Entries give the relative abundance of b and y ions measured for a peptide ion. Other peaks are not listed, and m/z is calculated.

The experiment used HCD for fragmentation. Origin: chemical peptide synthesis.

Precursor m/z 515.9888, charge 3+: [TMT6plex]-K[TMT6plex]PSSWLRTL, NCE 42
m/z: 132.102 | ab: 10 | id: y1
m/z: 233.150 | ab: 20 | id: y2
m/z: 294.218 | ab: 54 | id: b1 2+
m/z: 386.260 | ab: 15 | id: b3 2+
m/z: 389.251 | ab: 10 | id: y3
m/z: 429.776 | ab: 69 | id: b4 2+
m/z: 502.335 | ab: 10 | id: y4
m/z: 522.816 | ab: 70 | id: b5 2+
m/z: 579.358 | ab: 35 | id: b6 2+
m/z: 587.428 | ab: 19 | id: b1
m/z: 688.414 | ab: 13 | id: y5
m/z: 775.446 | ab: 13 | id: y6
m/z: 858.545 | ab: 6 | id: b4
m/z: 862.478 | ab: 19 | id: y7
m/z: 959.531 | ab: 100 | id: y8

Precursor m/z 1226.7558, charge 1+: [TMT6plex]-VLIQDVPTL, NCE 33
m/z: 329.239 | ab: 17 | id: b1
m/z: 330.202 | ab: 5 | id: y3
m/z: 442.323 | ab: 28 | id: b2
m/z: 555.407 | ab: 22 | id: b3
m/z: 683.465 | ab: 11 | id: b4
m/z: 798.492 | ab: 100 | id: b5
m/z: 897.561 | ab: 35 | id: b6
m/z: 994.613 | ab: 1 | id: b7
m/z: 1095.661 | ab: 1 | id: b8

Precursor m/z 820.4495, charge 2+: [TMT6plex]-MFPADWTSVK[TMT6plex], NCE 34
m/z: 361.211 | ab: 87 | id: b1
m/z: 376.276 | ab: 71 | id: y1
m/z: 475.344 | ab: 15 | id: y2
m/z: 508.279 | ab: 100 | id: b2
m/z: 562.376 | ab: 30 | id: y3
m/z: 566.814 | ab: 6 | id: y8 2+
m/z: 605.332 | ab: 5 | id: b3
m/z: 640.348 | ab: 10 | id: y9 2+
m/z: 663.424 | ab: 25 | id: y4
m/z: 791.396 | ab: 83 | id: b5
m/z: 849.503 | ab: 72 | id: y5
m/z: 964.530 | ab: 9 | id: y6
m/z: 977.475 | ab: 13 | id: b6
m/z: 1035.567 | ab: 11 | id: y7
m/z: 1078.523 | ab: 5 | id: b7
m/z: 1132.620 | ab: 73 | id: y8
m/z: 1165.555 | ab: 9 | id: b8
m/z: 1264.623 | ab: 6 | id: b9
m/z: 1279.688 | ab: 27 | id: y9

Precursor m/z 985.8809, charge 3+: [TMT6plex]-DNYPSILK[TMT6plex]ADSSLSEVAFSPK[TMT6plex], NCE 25
m/z: 345.197 | ab: 11 | id: b1
m/z: 376.276 | ab: 17 | id: y1
m/z: 459.240 | ab: 7 | id: b2
m/z: 473.328 | ab: 56 | id: y2
m/z: 560.361 | ab: 39 | id: y3
m/z: 622.303 | ab: 14 | id: b3
m/z: 695.411 | ab: 8 | id: b8 2+
m/z: 707.429 | ab: 35 | id: y4
m/z: 730.929 | ab: 9 | id: b9 2+
m/z: 778.466 | ab: 41 | id: y5
m/z: 788.443 | ab: 100 | id: b10 2+
m/z: 831.959 | ab: 9 | id: b11 2+
m/z: 875.475 | ab: 12 | id: b12 2+
m/z: 877.534 | ab: 24 | id: y6
m/z: 919.472 | ab: 8 | id: b6
m/z: 932.017 | ab: 61 | id: b13 2+
m/z: 975.533 | ab: 18 | id: b14 2+
m/z: 1040.054 | ab: 49 | id: b15 2+
m/z: 1089.588 | ab: 74 | id: b16 2+
m/z: 1093.609 | ab: 21 | id: y8
m/z: 1125.107 | ab: 71 | id: b17 2+
m/z: 1167.670 | ab: 29 | id: y18 2+
m/z: 1198.641 | ab: 56 | id: b18 2+
m/z: 1242.157 | ab: 59 | id: b19 2+
m/z: 1306.223 | ab: 10 | id: y20 2+
m/z: 1380.757 | ab: 33 | id: y11

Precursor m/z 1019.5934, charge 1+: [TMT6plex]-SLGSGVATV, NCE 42
m/z: 219.134 | ab: 3 | id: y2
m/z: 317.202 | ab: 100 | id: b1
m/z: 430.286 | ab: 30 | id: b2
m/z: 487.308 | ab: 34 | id: b3
m/z: 574.340 | ab: 37 | id: b4
m/z: 631.361 | ab: 54 | id: b5
m/z: 730.430 | ab: 13 | id: b6
m/z: 801.467 | ab: 4 | id: b7

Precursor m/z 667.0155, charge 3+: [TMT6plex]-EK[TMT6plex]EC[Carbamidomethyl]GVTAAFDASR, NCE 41
m/z: 175.119 | ab: 55 | id: y1
m/z: 262.151 | ab: 7 | id: y2
m/z: 298.145 | ab: 5 | id: y5 2+
m/z: 333.188 | ab: 100 | id: y3
m/z: 358.739 | ab: 5 | id: b2 2+
m/z: 359.213 | ab: 15 | id: b1
m/z: 423.260 | ab: 14 | id: b3 2+
m/z: 448.215 | ab: 9 | id: y4
m/z: 503.276 | ab: 18 | id: b4 2+
m/z: 531.786 | ab: 43 | id: b5 2+
m/z: 581.321 | ab: 28 | id: b6 2+
m/z: 595.283 | ab: 9 | id: y5
m/z: 631.844 | ab: 42 | id: b7 2+
m/z: 666.321 | ab: 13 | id: y6
m/z: 667.363 | ab: 54 | id: b8 2+
m/z: 702.881 | ab: 20 | id: b9 2+
m/z: 716.471 | ab: 1 | id: b2
m/z: 737.358 | ab: 14 | id: y7
m/z: 776.416 | ab: 2 | id: b10 2+
m/z: 820.917 | ab: 5 | id: y13 2+
m/z: 833.929 | ab: 13 | id: b11 2+
m/z: 838.405 | ab: 19 | id: y8
m/z: 845.513 | ab: 1 | id: b3
m/z: 912.964 | ab: 5 | id: b13 2+
m/z: 937.474 | ab: 4 | id: y9
m/z: 994.495 | ab: 8 | id: y10
m/z: 1062.565 | ab: 4 | id: b5
m/z: 1154.526 | ab: 8 | id: y11
m/z: 1161.634 | ab: 2 | id: b6
m/z: 1283.568 | ab: 4 | id: y12